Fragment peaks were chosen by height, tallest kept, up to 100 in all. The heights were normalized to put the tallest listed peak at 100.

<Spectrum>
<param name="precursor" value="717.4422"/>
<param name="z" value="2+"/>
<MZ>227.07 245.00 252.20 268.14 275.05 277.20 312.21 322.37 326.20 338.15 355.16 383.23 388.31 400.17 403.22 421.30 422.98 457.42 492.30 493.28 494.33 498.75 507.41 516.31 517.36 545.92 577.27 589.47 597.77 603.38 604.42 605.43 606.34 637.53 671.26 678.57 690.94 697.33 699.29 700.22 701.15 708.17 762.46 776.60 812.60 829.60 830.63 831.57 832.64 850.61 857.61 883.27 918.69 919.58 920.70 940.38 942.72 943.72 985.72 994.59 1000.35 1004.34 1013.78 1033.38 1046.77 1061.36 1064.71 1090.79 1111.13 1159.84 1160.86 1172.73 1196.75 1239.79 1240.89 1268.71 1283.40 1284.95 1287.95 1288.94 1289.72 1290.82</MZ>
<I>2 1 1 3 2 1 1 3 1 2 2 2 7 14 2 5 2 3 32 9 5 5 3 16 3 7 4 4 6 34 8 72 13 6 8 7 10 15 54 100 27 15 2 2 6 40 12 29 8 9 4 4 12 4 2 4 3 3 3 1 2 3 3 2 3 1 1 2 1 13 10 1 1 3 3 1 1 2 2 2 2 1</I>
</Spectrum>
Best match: [Gln->pyro-Glu]-QIPVALLISQLQK
Confidence in the match: 0.99
Competing matches: none
Molecular formula: C67H116N16O18 | Error: +3.1 ppm | Explained intensity: 48% | Bond coverage: 8 of 12 | Neutral mass: 1432.870 Da | Order not shown by the fragments: Q1-P3, Q12-K13
Peak labels: 322.37 -> b3; 388.31 -> y3; 403.22 -> b4-H2O; 421.30 -> b4; 492.30 -> b5; 493.28 -> b5 iso1; 507.41 -> y9 2+; 516.31 -> y4; 517.36 -> y4 iso1; 603.38 -> y5; 604.42 -> y5 iso1; 605.43 -> b6; 606.34 -> b6 iso1; 812.60 -> y7-NH3; 829.60 -> y7; 830.63 -> y7 iso1; 831.57 -> b8; 832.64 -> b8 iso1; 918.69 -> b9; 919.58 -> b9 iso1; 942.72 -> y8; 1013.78 -> y9; 1046.77 -> b10; 1159.84 -> b11; 1160.86 -> b11 iso1

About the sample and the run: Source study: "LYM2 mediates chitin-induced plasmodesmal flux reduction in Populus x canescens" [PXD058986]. The analysed material came from Populus tremula x Populus alba. Experimental condition: strain: INRA 717-1B4; material: leaf; extract: chitin bead affinity pull-down, SDS-PAGE gel slice in-gel tryptic digest. Digested with trypsin. The instrument was LTQ Orbitrap Velos. Fragments were measured at unit resolution, so match them within 0.5 m/z.